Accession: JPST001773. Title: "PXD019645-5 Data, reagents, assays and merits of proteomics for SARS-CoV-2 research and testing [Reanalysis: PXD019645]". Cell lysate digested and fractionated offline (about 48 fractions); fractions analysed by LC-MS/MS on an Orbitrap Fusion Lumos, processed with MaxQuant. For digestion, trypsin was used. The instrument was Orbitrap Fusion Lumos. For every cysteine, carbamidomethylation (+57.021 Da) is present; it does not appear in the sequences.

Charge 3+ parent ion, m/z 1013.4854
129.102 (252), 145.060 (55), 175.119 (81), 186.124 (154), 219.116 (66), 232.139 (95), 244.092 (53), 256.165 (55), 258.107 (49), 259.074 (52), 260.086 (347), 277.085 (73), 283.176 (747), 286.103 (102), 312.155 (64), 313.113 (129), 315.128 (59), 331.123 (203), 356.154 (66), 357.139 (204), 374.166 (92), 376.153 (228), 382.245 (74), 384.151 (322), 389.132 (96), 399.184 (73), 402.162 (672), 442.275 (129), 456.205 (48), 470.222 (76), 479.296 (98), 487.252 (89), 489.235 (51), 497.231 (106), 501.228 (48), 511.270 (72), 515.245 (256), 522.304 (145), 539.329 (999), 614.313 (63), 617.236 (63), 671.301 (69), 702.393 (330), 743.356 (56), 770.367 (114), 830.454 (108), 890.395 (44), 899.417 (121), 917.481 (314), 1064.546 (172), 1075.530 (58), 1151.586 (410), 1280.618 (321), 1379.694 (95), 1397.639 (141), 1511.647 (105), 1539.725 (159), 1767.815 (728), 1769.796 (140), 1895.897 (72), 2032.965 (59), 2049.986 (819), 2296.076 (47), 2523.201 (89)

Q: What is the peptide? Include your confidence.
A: SGDAAIVEM[+15.9949]VPGKPMCVESFSQYPPLGR - 0.99

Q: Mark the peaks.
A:
m/z 145.06: b2
m/z 175.12: y1
m/z 186.12: int. GK
m/z 232.14: y2
m/z 244.09: int. GDA
m/z 256.17: int. AAI
m/z 258.11: int. DAA
m/z 259.07: int. EM[+15.9949]-18
m/z 260.09: b3
m/z 277.09: int. EM[+15.9949]
m/z 283.18: int. PGK
m/z 313.11: b4-18
m/z 315.13: int. GDAA
m/z 331.12: b4
m/z 374.17: a5
m/z 376.15: int. VEM[+15.9949]
m/z 382.25: int. VPGK
m/z 384.15: b5-18
m/z 389.13: int. PMC
m/z 402.16: b5
m/z 442.28: y4
m/z 487.25: a6
m/z 489.24: int. IVEM[+15.9949]
m/z 497.23: b6-18
m/z 511.27: int. PGKPM
m/z 515.25: b6
m/z 522.30: y5-17
m/z 539.33: y5
m/z 614.31: b7
m/z 617.24: int. PMCVE
m/z 671.30: int. PGKPMC
m/z 702.39: y6
m/z 743.36: b8
m/z 770.37: y13(2+)
m/z 830.45: y7
m/z 890.40: b9
m/z 917.48: y8
m/z 1064.55: y9
m/z 1151.59: y10
m/z 1280.62: y11
m/z 1379.69: y12
m/z 1539.73: y13
m/z 1767.82: y15
m/z 1895.90: y16
m/z 2032.97: y18-17
m/z 2049.99: y18
m/z 2296.08: y20

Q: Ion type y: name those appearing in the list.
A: y1, y2, y4, y5, y6, y7, y8, y9, y10, y11, y12, y13, y15, y16, y18 and y20.

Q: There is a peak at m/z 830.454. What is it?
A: The ion observed at m/z 830.454 is y7. It represents the last 7 residues (QYPPLGR), charge 1+.

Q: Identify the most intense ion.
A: For m/z 539.329, the assignment is y5: the last 5 residues (PPLGR), charge 1+.